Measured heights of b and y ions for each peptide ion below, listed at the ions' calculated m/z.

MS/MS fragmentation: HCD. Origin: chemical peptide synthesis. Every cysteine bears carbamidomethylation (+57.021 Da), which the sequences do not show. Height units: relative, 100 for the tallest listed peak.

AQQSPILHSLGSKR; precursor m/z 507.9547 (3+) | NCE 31
#1 175.119(14) (y1)
#2 200.103(70) (b2)
#3 303.214(2) (y2)
#4 328.162(11) (b3)
#5 390.246(2) (y3)
#6 392.725(17) (y7^2)
#7 447.267(17) (y4)
#8 449.267(20) (y8^2)
#9 505.809(6) (y9^2)
#10 554.335(100) (y10^2)
#11 560.352(14) (y5)
#12 597.851(98) (y11^2)
#13 610.325(2) (b12^2)
#14 625.330(2) (b6)
#15 647.383(44) (y6)
#16 661.881(75) (y12^2)
#17 784.442(44) (y7)
#18 897.526(19) (y8)
#19 1010.611(3) (y9)
#20 1107.663(14) (y10)

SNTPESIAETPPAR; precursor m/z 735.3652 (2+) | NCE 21
#1 175.119(3) (y1)
#2 202.082(16) (b2)
#3 303.130(26) (b3)
#4 343.209(3) (y3)
#5 440.262(68) (y4)
#6 529.225(3) (b5)
#7 541.309(19) (y5)
#8 584.304(100) (y11^2)
#9 616.257(3) (b6)
#10 634.828(33) (y12^2)
#11 670.352(15) (y6)
#12 729.341(11) (b7)
#13 741.389(43) (y7)
#14 800.378(3) (b8)
#15 854.473(7) (y8)
#16 929.421(5) (b9)
#17 941.505(8) (y9)
#18 1030.469(16) (b10)
#19 1070.548(3) (y10)
#20 1167.600(30) (y11)
#21 1268.648(2) (y12)

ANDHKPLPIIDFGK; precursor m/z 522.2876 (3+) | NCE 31
#1 147.113(16) (y1)
#2 186.087(16) (b2)
#3 204.134(26) (y2)
#4 290.160(2) (y5^2)
#5 301.114(5) (b3)
#6 332.164(12) (b6^2)
#7 351.203(83) (y3)
#8 388.706(46) (b7^2)
#9 395.229(100) (y7^2)
#10 437.233(28) (b8^2)
#11 438.173(23) (b4)
#12 466.230(44) (y4)
#13 493.775(21) (b9^2)
#14 550.317(4) (b10^2)
#15 564.345(4) (y10^2)
#16 566.268(32) (b5)
#17 579.314(95) (y5)
#18 607.830(16) (b11^2)
#19 632.874(6) (y11^2)
#20 663.321(8) (b6)
#21 681.364(2) (b12^2)
#22 690.388(5) (y12^2)
#23 692.398(43) (y6)
#24 709.875(1) (b13^2)
#25 747.409(3) (y13^2)
#26 776.405(37) (b7)
#27 789.451(88) (y7)
#28 902.535(3) (y8)
#29 986.542(3) (b9)
#30 999.587(16) (y9)
#31 1127.682(2) (y10)